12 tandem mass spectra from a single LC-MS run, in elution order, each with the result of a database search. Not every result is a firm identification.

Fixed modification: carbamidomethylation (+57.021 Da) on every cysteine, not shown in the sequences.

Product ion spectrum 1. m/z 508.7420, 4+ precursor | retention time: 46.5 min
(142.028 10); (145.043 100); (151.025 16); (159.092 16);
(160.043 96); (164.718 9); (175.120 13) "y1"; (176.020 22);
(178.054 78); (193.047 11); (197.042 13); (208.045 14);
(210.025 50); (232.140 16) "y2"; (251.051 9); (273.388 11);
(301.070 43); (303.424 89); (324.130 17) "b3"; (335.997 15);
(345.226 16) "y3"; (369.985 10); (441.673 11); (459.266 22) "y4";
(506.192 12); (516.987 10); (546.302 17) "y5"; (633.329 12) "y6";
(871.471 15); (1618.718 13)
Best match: ADHFNDNLRGQESSNLGR isolated at M+2 [0.80] or other [0.20]

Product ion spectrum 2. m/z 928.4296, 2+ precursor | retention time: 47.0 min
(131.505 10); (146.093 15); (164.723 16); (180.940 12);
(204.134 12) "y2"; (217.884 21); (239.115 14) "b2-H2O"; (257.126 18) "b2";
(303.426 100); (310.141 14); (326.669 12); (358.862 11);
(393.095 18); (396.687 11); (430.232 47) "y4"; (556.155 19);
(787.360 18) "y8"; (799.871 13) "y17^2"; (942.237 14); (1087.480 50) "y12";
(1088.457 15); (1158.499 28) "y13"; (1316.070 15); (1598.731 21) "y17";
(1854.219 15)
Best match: QQPTELAGGADGADNPEGK isolated at M+1 [0.90]

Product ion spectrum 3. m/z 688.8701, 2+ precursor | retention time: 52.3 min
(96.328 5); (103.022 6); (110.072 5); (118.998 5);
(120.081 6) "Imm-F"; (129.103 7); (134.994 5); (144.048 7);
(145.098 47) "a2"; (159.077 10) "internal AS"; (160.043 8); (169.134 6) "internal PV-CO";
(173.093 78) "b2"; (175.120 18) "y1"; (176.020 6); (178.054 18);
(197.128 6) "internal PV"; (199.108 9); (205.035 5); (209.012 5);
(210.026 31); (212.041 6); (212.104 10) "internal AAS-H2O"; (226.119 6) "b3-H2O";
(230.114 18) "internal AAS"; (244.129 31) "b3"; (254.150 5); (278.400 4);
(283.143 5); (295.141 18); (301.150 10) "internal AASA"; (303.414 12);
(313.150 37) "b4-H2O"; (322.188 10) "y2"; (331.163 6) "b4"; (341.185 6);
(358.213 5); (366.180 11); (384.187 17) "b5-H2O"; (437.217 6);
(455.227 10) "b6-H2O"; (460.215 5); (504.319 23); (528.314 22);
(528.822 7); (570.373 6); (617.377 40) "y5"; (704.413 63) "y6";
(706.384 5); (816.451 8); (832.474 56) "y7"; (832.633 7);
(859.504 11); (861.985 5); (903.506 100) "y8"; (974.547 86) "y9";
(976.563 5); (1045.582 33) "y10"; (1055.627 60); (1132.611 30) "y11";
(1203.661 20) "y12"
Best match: TAASAAAQSPVVFR isolated at M+1 [0.99]

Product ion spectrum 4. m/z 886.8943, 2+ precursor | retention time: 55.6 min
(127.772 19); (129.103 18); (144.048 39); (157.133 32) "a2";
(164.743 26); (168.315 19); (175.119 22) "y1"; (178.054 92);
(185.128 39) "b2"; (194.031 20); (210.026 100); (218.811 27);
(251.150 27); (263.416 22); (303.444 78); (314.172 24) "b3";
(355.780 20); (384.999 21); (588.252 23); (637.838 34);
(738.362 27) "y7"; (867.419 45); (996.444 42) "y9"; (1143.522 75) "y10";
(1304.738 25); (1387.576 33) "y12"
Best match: IAEADEFEESNFGTGR isolated at M+1 [0.90]

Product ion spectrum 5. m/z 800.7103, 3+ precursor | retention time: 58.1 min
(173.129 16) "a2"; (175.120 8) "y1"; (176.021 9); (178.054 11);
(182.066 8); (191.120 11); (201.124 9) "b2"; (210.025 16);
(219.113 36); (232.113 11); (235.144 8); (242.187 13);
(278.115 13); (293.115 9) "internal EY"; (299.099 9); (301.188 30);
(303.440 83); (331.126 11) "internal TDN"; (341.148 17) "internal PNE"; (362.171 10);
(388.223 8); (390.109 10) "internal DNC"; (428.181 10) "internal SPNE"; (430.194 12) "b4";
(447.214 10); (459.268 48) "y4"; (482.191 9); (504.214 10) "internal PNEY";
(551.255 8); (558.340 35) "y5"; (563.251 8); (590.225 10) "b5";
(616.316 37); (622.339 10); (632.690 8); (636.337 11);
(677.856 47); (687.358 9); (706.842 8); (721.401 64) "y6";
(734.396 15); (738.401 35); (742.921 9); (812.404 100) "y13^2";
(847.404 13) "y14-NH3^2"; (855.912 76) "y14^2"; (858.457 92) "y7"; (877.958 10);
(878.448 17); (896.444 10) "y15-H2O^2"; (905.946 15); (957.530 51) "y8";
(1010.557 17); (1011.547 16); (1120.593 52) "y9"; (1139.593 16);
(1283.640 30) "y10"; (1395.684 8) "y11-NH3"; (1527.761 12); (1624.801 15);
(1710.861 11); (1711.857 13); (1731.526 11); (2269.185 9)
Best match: VTDNCVSPNEYYVHYVGLNR isolated at M+1 [0.99]

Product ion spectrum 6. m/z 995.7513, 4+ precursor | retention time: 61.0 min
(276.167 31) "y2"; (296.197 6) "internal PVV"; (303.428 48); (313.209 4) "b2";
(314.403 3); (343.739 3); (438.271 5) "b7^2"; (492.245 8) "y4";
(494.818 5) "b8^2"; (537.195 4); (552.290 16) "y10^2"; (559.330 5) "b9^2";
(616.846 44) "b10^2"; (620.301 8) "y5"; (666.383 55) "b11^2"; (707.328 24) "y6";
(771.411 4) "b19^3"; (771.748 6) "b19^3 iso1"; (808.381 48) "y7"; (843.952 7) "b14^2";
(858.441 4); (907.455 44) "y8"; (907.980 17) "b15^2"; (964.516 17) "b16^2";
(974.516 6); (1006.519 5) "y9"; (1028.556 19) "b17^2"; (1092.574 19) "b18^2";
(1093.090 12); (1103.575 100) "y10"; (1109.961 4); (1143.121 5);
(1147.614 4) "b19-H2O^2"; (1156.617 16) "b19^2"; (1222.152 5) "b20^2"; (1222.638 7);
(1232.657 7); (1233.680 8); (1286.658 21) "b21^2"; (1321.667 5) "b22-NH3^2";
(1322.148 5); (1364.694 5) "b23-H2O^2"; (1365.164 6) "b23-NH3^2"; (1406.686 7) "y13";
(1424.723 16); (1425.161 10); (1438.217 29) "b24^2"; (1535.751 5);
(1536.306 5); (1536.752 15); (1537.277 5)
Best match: RRHAQLLLEDVPEEQLQQQMESSEPVVTSQTDTR isolated at M+2 [0.99]

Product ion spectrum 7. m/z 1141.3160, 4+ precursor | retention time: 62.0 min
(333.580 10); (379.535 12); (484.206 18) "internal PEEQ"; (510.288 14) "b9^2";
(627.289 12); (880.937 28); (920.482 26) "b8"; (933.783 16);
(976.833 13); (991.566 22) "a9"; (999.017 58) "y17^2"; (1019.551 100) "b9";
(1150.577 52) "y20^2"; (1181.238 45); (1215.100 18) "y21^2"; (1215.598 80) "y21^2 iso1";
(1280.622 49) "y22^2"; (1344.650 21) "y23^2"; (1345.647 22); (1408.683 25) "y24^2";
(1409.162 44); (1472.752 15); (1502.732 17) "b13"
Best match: HAQLLLEDVPEEQLQQQMESSEPVVTSQTDTRMNLRNHK isolated at M+3 [0.55] or other [0.45]

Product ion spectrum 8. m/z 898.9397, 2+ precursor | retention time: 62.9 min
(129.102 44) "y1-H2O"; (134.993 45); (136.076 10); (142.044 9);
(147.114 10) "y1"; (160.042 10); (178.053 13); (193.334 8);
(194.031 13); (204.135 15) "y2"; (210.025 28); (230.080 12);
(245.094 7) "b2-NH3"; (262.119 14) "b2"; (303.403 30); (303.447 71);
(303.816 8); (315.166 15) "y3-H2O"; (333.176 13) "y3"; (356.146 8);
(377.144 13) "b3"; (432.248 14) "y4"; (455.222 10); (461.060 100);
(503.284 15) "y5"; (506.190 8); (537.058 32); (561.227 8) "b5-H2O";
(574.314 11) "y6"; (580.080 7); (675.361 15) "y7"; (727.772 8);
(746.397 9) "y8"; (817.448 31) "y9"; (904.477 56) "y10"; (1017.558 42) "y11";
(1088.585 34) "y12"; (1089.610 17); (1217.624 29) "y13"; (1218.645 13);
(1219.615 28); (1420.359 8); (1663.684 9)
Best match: FNDTTEALSAATAAVEGK isolated at M+1 [0.99]

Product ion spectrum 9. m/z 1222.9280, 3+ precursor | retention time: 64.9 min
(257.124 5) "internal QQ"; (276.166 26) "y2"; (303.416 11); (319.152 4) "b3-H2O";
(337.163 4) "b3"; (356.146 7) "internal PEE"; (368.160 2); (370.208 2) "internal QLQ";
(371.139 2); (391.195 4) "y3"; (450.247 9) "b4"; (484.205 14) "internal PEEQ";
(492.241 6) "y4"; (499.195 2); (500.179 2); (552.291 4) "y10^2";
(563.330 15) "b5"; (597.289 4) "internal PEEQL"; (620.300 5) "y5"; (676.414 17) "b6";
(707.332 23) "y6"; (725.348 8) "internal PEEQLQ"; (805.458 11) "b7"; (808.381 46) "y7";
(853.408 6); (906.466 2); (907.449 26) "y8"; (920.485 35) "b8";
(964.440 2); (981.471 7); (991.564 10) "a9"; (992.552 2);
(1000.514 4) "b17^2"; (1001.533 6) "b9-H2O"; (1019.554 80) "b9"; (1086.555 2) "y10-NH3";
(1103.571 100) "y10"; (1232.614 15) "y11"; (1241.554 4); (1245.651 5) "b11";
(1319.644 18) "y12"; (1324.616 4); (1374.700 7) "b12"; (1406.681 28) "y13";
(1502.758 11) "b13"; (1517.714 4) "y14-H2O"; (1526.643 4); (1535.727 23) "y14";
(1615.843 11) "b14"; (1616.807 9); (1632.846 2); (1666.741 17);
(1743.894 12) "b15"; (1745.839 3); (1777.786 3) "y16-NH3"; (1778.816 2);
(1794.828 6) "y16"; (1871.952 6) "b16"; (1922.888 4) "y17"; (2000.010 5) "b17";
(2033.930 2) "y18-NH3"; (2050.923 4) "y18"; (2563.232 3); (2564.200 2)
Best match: HAQLLLEDVPEEQLQQQMESSEPVVTSQTDTR isolated at M+1 [0.99]

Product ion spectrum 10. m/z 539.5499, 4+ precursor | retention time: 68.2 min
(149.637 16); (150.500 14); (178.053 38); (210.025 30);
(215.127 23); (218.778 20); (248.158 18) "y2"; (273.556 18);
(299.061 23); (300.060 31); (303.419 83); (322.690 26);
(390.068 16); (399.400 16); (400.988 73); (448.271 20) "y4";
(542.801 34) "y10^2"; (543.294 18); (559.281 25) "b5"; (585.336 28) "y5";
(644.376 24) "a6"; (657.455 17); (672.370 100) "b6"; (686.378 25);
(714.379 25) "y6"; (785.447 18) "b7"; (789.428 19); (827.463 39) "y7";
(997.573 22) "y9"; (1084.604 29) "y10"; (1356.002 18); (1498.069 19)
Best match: VSRDTLLEGVSGILEHSLTK isolated at M+1 [0.99]

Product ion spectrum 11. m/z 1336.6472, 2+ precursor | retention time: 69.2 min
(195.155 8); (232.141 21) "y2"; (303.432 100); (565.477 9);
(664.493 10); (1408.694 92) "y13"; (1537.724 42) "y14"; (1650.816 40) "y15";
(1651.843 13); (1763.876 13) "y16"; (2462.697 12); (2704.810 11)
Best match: MLNSNSNFIIEPSYSICAGLIDGR isolated at M+1 [0.55] or other [0.45]

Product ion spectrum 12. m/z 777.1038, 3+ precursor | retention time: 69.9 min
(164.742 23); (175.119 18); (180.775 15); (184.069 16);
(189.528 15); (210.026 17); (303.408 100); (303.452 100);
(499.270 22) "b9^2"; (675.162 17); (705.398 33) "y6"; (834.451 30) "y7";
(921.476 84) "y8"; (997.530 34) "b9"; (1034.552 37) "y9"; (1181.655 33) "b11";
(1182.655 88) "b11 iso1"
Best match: EAAIRDVLELALLSEAYPRAK isolated at M+1 [0.90]

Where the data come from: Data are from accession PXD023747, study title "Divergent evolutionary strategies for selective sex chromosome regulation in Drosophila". Source organism: Drosophila virilis. Sample details: treatment: FLAG pull-down of MSL2vir-FLAG; extract: anti-FLAG affinity purification, on-bead tryptic digest. Digestion enzyme: trypsin. MS instrument: Q Exactive HF | fragmentation: HCD.